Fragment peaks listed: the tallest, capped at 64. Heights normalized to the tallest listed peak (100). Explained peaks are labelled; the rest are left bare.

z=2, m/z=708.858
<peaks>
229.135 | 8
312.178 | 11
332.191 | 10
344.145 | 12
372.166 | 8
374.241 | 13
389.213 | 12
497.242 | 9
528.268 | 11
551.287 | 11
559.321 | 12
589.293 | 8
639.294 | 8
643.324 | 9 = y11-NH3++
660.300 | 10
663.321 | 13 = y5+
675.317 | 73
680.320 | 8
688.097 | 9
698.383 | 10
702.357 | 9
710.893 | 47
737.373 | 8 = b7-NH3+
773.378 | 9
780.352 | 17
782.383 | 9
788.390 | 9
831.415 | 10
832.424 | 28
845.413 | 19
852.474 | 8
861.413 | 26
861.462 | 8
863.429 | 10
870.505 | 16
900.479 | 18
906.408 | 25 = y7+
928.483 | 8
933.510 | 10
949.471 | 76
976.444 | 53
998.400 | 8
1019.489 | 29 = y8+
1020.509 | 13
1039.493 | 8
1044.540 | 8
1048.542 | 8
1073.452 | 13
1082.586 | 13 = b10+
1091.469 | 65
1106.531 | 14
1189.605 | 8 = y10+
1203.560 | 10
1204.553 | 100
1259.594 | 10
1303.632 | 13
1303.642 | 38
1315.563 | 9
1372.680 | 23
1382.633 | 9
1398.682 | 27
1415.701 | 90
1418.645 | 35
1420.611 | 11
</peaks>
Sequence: NLGLIQDSQIC[+57.0215]R, 0.90
Modified residues: carbamidomethylation on C11
Cleavages seen: 5 of 11
Protein's organism: Mus musculus
Measured neutral mass: 1415.701 Da
Order not fixed by the main ion series: N1-L2, G3-L4, Q6-D7, S8-I10, C11-R12

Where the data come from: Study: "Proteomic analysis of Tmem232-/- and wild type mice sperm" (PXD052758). Sample organism: Mus musculus. The sample: material: sperm from caudal epididymis; time: 8 weeks old; multiplexed genotypes: Tmem232 knockout and wild type. Protease for the digest: trypsin. Data were collected on timsTOF Pro. Fragment peaks have been charge-reduced to 1+ wherever their charge could be determined.